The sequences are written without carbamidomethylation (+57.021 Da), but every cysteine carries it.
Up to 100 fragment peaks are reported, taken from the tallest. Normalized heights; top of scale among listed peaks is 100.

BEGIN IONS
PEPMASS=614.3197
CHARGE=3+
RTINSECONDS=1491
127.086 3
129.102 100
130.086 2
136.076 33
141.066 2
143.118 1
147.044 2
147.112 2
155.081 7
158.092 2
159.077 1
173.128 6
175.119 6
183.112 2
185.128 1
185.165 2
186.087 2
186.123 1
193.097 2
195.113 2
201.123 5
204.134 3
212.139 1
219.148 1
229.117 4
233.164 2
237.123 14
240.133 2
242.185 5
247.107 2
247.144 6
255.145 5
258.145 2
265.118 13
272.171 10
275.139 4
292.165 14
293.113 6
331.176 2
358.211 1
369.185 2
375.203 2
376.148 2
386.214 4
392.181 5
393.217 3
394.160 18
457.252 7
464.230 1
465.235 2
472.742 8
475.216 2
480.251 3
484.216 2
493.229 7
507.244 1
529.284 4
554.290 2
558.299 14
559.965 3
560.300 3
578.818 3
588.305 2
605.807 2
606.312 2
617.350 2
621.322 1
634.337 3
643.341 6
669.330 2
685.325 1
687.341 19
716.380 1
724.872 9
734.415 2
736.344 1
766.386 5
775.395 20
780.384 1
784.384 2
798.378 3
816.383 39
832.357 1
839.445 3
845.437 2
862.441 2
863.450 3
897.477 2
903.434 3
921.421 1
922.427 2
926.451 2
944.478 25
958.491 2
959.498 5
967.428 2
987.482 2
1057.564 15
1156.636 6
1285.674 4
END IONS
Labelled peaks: 175.12: y1 +R, 272.17: y2 +P, 386.21: y3 +N, 457.25: y4 +A, 558.30: y5 +T, 687.34: y6 +E, 816.38: y7 +E, 944.48: y8 +K, 472.74: y8(2+), 1057.56: y9 +L, 529.28: y9(2+), 1156.64: y10 +V, 578.82: y10(2+), 1285.67: y11 +E, 643.34: y11(2+), 724.87: y12(2+) +Y, 775.40: y13(2+) +T, 839.45: y14(2+) +K, 559.97: y14(3+), 292.17: b2 +YK, 393.22: b3 +T, 685.33: b5 +YE, 784.38: b6 +V, 897.48: b7 +L, 158.09: y1-NH3, 255.15: y2-NH3, 369.19: y3-NH3, 669.33: y6-H2O, 798.38: y7-H2O, 464.23: y8-NH3(2+), 634.34: y11-H2O(2+), 275.14: b2-NH3, 375.20: b3-H2O, 186.09: internal AN, 201.12: internal EV-CO, 229.12: internal EV, 237.12: internal TY-CO, 240.13: internal KE-H2O, 242.19: internal LK, 247.11: internal TY-H2O, 258.15: internal KE, 265.12: internal TY, 293.11: internal YE, 376.15: internal TYE-H2O, 392.18: internal YEV, 394.16: internal TYE, 493.23: internal TYEV, 136.08: imm Y, 560.30: y14(3+) iso1
Peptide: YKTYEVLKEETANPR
How sure: firm, 99%
Runners-up: nothing close
Modified residues: none
Chemical formula: C82H129N21O27
Calculated mass: 1839.9367 Da
Error: +0.3 ppm
From protein: sulfate adenylyltransferase (PHATRDRAFT_42282, B7GA44)

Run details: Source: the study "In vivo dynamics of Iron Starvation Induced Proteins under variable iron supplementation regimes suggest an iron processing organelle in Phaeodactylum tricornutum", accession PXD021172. Origin (species): Phaeodactylum tricornutum. Sample details: material: cells. Peptides were generated by digestion with trypsin. Acquired on Q Exactive Plus.